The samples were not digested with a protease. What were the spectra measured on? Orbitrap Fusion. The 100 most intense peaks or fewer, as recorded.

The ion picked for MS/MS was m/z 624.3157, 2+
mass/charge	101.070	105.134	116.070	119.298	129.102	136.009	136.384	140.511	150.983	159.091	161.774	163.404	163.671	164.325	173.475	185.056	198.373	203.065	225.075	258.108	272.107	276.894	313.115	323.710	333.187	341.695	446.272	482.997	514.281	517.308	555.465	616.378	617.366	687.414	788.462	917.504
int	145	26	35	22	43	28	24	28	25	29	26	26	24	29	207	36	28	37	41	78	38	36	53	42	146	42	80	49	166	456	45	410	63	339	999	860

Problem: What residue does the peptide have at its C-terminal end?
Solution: Arginine, R.

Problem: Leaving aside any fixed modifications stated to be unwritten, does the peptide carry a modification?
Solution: Modifications to report: none.

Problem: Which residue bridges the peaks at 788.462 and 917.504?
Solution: Observed 129.042, residue mass 129.043, matched to glutamate (E).

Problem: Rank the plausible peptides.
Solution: DSQETAVAIASR
Reliability: firm

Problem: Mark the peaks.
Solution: [(333.187, "y3"), (446.272, "y4"), (517.308, "y5"), (616.378, "y6"), (687.414, "y7"), (788.462, "y8"), (917.504, "y9"), (203.065, "b2"), (514.281, "y10-H2O++"), (185.056, "b2-H2O"), (313.115, "b3-H2O"), (258.108, "int(QE)"), (101.070, "imm Q")]

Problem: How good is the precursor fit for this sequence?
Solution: Since the calculated m/z is 624.3149, the error works out to +1.2 ppm.

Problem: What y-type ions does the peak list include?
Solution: y3, y4, y5, y6, y7, y8 and y9.